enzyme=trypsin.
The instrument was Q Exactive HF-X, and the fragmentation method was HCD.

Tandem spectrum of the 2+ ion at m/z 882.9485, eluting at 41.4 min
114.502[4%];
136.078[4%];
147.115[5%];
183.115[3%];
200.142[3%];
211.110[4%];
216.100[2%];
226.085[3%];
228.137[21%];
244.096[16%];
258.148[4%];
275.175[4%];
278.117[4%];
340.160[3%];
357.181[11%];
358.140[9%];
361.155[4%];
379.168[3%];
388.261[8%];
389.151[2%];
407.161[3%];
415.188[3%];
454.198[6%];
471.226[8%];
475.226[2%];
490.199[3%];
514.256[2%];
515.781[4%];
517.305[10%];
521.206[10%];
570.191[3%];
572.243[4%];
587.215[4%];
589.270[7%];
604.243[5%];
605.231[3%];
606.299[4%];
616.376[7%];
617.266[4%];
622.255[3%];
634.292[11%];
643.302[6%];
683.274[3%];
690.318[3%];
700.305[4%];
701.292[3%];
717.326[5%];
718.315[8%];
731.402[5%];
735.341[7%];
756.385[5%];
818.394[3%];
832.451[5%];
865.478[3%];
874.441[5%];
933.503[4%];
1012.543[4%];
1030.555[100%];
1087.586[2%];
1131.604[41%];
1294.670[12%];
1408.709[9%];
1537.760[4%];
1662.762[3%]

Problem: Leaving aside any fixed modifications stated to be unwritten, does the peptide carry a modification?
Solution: No, there is none to report.

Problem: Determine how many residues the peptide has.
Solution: Residues: 15.

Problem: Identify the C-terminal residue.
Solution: Lysine (K).

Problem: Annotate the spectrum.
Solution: 136.078: imm(Y), 147.115: y1, 200.142: a2, 211.110: b2-NH3, 216.100: NE-CO internal, 226.085: NE-H2O internal, 228.137: b2, 244.096: NE internal, 258.148: y2-NH3, 275.175: y2, 278.117: NY internal, 357.181: b3, 358.140: NEN internal, 361.155: NYT-H2O internal, 379.168: NYT internal, 388.261: y3, 389.151: ENY-H2O internal, 407.161: ENY internal, 415.188: PTTD internal, 454.198: b4-NH3, 471.226: b4, 514.256: PTTDV internal, 515.781: y9^2+, 517.305: y4, 521.206: NENY internal, 606.299: a5, 616.376: y5, 617.266: b5-NH3, 634.292: b5, 643.302: PTTDVE internal, 717.326: b6-H2O, 718.315: b6-NH3, 731.402: y6, 735.341: b6, 832.451: y7, 874.441: parent-NH3^2+, 933.503: y8, 1012.543: y9-H2O, 1030.555: y9, 1131.604: y10, 1294.670: y11, 1408.709: y12, 1537.760: y13

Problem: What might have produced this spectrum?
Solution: INENYTPTTDVELQK
Assignment confidence: 0.99